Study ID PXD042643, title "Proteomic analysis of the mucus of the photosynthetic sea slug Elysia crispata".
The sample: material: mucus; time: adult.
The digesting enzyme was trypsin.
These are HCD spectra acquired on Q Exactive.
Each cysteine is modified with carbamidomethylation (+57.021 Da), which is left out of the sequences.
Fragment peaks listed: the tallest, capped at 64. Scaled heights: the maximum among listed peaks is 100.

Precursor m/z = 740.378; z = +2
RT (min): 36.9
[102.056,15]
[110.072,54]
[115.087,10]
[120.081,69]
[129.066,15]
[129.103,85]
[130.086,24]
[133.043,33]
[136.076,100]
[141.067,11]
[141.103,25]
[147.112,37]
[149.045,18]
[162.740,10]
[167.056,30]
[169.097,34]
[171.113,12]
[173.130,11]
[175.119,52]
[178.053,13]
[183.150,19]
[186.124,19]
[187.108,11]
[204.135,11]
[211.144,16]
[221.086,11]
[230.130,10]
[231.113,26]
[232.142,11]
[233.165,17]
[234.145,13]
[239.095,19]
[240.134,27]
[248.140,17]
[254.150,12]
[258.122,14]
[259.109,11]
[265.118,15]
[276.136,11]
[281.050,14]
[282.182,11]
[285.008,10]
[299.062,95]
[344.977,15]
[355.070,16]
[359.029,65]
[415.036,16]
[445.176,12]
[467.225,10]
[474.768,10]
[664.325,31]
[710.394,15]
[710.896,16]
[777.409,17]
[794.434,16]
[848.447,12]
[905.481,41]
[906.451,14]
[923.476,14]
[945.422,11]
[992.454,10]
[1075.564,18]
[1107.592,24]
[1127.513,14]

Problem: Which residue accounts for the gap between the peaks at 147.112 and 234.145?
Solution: The residue matching the gap of 87.033 is serine (S), residue mass 87.032.

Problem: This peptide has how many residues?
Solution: Its length is 16 residues.

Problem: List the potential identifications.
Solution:
  QFEGIGAISGGGATSK, probability 99%

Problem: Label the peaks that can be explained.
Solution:
147.11	y1 +K
234.15	y2 +S
664.33	y8
777.41	y9 +I
848.45	y10 +A
1075.56	y13 +GIG
276.14	b2 +QF
129.10	y1-H2O
130.09	y1-NH3
258.12	b2-H2O
259.11	b2-NH3
248.14	a2
102.06	E immonium
120.08	F immonium

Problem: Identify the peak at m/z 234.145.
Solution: m/z 234.145 is y2: the last 2 residues (SK), charge 1+.

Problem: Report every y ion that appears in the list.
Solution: y1, y2, y8, y9, y10 and y13.

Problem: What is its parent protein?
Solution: galactosylceramidase (RRG08_066151, A0AAE0ZDM6), residues 53 to 68.